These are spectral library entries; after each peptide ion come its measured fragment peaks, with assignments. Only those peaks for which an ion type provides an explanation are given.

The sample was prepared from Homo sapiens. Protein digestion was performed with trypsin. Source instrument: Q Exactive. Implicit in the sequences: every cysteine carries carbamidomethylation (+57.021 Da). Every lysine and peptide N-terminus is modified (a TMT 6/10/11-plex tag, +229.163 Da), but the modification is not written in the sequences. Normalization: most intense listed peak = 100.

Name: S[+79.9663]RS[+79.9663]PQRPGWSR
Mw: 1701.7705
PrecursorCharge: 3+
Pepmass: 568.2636
Mz: [112.087, 157.108, 158.092, 159.091, 175.119, 228.150, 230.170, 245.124, 301.656, 341.159, 448.229, 455.293, 483.260, 492.261, 505.250, 526.773, 584.294, 602.303, 741.378, 966.485]
abundance: [46, 14, 20, 34, 91, 13, 82, 13, 9, 9, 10, 8, 7, 38, 12, 10, 9, 100, 8, 14]
annotation: ["imm. R-NH3", "y1-H2O", "y1-NH3", "imm. W", "y1", "b2-H3PO4²⁺", "intact tag", "y2-NH3", "y5²⁺", "internal PGW", "y3", "b2-H3PO4", "y8-H2O²⁺", "y8²⁺", "y4", "y9-H3PO4²⁺", "y5-H2O", "y5", "y6-NH3", "y8-NH3"]
Certainty: 99%